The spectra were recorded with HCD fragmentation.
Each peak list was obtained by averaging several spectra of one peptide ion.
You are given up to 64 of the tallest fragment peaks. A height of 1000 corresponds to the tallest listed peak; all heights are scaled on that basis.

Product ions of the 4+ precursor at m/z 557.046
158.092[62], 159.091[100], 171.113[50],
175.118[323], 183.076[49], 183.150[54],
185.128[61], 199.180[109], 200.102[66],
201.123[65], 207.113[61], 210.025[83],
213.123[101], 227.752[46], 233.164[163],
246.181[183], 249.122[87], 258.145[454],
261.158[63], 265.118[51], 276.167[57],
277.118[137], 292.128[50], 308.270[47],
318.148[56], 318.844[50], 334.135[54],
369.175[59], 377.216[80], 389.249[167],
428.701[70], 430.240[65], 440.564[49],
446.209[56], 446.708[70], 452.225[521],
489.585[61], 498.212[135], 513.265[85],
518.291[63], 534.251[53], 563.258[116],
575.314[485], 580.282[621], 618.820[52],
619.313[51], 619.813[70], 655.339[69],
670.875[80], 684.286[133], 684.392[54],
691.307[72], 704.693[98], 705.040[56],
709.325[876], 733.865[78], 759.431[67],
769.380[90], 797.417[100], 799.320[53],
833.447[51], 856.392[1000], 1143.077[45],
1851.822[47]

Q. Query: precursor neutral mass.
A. In daltons, 2224.155, from (m/z − 1.00728) × 4.

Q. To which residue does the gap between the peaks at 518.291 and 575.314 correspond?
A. Between the peaks lies a gap of 57.023, matching glycine (G), for which the residue mass is 57.021.

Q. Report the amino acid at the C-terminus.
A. Arginine [R].

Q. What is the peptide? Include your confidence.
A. IDIRQESTRHTEALGELTR
Assignment confidence: very strong, 99%

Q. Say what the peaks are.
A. 158.092: y1-NH3; 175.118: y1; 201.123: a2; 276.167: y2; 389.249: y3; 489.585: b12+++; 513.265: b13+++; 518.291: y4; 575.314: y5; 618.820: b10++; 619.313: b10++ 13C; 619.813: b10++ 13C2; 704.693: y18+++; 733.865: b12++; 759.431: y7; 769.380: b13++